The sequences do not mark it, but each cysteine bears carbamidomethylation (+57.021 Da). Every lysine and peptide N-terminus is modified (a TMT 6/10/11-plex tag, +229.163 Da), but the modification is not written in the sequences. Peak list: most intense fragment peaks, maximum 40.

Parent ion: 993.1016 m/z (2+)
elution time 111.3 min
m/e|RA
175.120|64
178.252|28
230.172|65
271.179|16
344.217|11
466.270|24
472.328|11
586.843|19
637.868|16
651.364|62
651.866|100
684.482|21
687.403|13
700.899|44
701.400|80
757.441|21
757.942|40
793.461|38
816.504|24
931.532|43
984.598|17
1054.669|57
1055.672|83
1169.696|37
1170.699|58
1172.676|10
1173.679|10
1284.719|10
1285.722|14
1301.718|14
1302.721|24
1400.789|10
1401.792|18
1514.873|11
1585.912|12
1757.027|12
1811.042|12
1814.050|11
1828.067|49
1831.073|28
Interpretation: NKDDLQEVIALLR
Assignment confidence: secure
Next best: none found
Mods: only the fixed ones
Molecular formula: C82[13C]8H155N21[15N]2O26
Calculated mass: 1984.1723 Da
Explained intensity: 46%
Cleavages seen: 9 of 12
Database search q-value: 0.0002
Order not fixed by the main ion series: L5-Q6, A10-L12
Identified fragments: 230.172 = cleaved tag; 175.120 = y1; 651.364 = b7++; 1054.669 = y9; 700.899 = b8++; 931.532 = b4; 1169.696 = y10; 816.504 = b3; 757.441 = b9++; 684.482 = y6; 586.843 = b6++; 271.179 = y2-NH3; 1285.722 = y11 13C; 1301.718 = b7; 472.328 = y4; 344.217 = b1; 1173.679 = b6 13C; 1284.719 = y11; 1400.789 = b8; 1172.676 = b6

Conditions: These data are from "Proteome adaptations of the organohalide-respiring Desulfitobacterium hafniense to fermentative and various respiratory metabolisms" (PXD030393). The sample was prepared from Desulfitobacterium hafniense DCB-2. The protease used was trypsin. The measurements used Orbitrap Fusion Lumos as the mass spectrometer and HCD for fragmentation.